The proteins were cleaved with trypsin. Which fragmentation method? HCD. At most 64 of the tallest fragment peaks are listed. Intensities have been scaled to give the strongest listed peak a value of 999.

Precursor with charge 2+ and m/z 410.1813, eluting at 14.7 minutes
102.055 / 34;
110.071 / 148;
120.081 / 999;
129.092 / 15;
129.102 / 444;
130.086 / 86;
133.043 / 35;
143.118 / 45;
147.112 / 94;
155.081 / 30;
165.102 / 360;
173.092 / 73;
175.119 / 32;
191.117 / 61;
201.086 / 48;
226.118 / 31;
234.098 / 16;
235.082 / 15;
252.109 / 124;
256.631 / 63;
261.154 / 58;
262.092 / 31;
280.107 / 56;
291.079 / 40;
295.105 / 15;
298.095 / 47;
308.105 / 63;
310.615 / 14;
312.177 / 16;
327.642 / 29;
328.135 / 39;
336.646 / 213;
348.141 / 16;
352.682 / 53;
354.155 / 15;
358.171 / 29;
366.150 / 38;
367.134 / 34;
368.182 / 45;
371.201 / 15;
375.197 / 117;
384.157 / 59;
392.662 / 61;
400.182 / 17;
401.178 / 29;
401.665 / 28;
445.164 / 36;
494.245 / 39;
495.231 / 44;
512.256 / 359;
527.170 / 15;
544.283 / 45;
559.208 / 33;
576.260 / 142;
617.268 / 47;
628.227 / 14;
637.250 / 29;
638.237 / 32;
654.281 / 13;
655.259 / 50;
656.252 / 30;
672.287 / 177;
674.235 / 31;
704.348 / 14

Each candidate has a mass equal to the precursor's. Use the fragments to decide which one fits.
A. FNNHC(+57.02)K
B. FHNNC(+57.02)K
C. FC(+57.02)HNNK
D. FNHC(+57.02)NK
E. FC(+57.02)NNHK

Answer: C (FC(+57.02)HNNK). b and y ions matched: 3 for A, 3 for B, 11 for C, 6 for D and 6 for E.

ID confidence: 98%
Peak assignments:
mz,ion
110.071,Imm-H
120.081,Imm-F
129.102,y1-H2O+
130.086,y1-NH3+
133.043,Imm-C(cam)
147.112,y1+
252.109,int(HN)
256.631,y4++
261.154,y2+
280.107,b4++
298.095,int(C(+57.02)H)
308.105,b2+
328.135,y5-NH3++
336.646,y5++
358.171,y3-NH3+
366.150,int(HNN)
375.197,y3+
401.178,precursor-H2O++
401.665,precursor-NH3++
445.164,b3+
494.245,y4-H2O+
495.231,y4-NH3+
512.256,y4+
559.208,b4+
655.259,y5-NH3+
672.287,y5+